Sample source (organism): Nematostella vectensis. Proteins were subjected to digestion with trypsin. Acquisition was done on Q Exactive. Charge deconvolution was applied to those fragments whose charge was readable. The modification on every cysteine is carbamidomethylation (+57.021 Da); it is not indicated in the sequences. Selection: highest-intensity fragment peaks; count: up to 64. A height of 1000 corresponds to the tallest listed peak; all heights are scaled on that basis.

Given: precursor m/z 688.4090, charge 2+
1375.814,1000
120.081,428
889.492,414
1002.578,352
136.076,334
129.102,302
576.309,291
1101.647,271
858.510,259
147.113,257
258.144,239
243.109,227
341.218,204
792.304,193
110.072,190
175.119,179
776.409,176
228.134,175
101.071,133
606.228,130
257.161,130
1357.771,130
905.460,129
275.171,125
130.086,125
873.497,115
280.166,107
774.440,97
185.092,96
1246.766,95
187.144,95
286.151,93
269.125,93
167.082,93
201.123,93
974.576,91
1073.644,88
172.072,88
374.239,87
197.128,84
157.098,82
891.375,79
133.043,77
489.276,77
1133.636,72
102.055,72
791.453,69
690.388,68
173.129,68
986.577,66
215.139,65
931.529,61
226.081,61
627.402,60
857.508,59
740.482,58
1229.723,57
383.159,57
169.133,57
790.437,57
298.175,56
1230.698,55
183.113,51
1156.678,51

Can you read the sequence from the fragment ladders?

A neutral mass of 1374.803 Da follows from the precursor at m/z 688.4090 with charge 2+.

y series from the C-terminal end, starting value H2O + H+ (19.018):
y1 147.113: +128.095 = K
y2 275.171: +128.058 = Q
y3 374.239: +99.068 = V
y 1246.766: +872.527 = a stretch of undetermined residues
Spacing between the final y ion and MH+: 129.04 = E

The b ions, taken from the N-terminus, build up from a proton (1.007):
b2 286.151: +285.144 = a gap (could be E + R, or V + W, in either order)
b 776.409: +490.258 = a stretch of undetermined residues
b 889.492: +113.083 = L/I
b 1002.578: +113.086 = L/I
b 1101.647: +99.069 = V
Step from the final b ion to the whole peptide (MH+ - H2O): 256.15 = a gap (could be K + Q, in either order)

Given the precursor mass, the b ion at 286.151 and the y ion at 1246.766 break bonds that are 156.10 apart: R

The steps fix ER[490.258 Da]LLVQK, where a mass stands for residues that they leave open. Any L could be I.

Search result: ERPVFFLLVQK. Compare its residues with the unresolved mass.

490.258: PVFF, 490.258 by calculation
Total: 1374.802 Da calculated, 1374.803 Da from the precursor.

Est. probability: 99%
Fragment assignments: 101.071: immonium Q; 102.055: a1; 120.081: immonium F; 129.102: y1-H2O; 130.086: y1-NH3; 147.113: y1; 257.161: y2-H2O; 258.144: y2-NH3; 269.125: b2-NH3; 275.171: y2; 286.151: b2; 341.218: int. LVQ; 374.239: y3; 776.409: b6; 889.492: b7; 974.576: a8; 1002.578: b8; 1073.644: y9-NH3; 1101.647: b9; 1246.766: y10; 1375.814: precursor